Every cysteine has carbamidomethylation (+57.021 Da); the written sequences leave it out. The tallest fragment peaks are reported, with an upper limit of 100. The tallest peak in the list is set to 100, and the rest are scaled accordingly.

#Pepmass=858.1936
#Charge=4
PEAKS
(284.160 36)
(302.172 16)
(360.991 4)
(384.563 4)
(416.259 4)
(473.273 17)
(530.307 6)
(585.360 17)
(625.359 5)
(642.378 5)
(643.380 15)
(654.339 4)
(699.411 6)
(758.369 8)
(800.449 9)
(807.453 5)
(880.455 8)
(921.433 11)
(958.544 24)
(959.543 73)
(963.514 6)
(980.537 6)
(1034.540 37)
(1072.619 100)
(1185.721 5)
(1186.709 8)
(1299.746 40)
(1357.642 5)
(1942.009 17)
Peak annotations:
y_5: 585.360
y_6: 699.411
y_7: 800.449
b_17 2+: 880.455
y_8: 963.514
y_9: 1034.540
y_11: 1357.642
b_19-H2O: 1942.009
Likeliest peptide: KLDLAPTHLVGHSDGAFVTLYCAYTNPELVK - highly likely, 90%
Mods: only the fixed ones
Theoretical neutral mass: 3428.7439 Da
Precursor mass error: +0.4 ppm
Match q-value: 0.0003
Protein match: Putative Alpha/beta hydrolase fold (NVIE_007160, A0A060HI25)
Location: 98-128
Taxon: Nitrososphaera viennensis
Residues whose order the peaks leave open: K1-F17, V18-L20, Y21-C22, P27-K31

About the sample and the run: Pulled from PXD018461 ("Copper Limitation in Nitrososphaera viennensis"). The specimen is from Nitrososphaera viennensis EN76. Protease for the digest: trypsin. Measured on Q Exactive Plus. These are deconvoluted peaks, so an ion of higher charge, the precursor included, can appear at its 1+ m/z.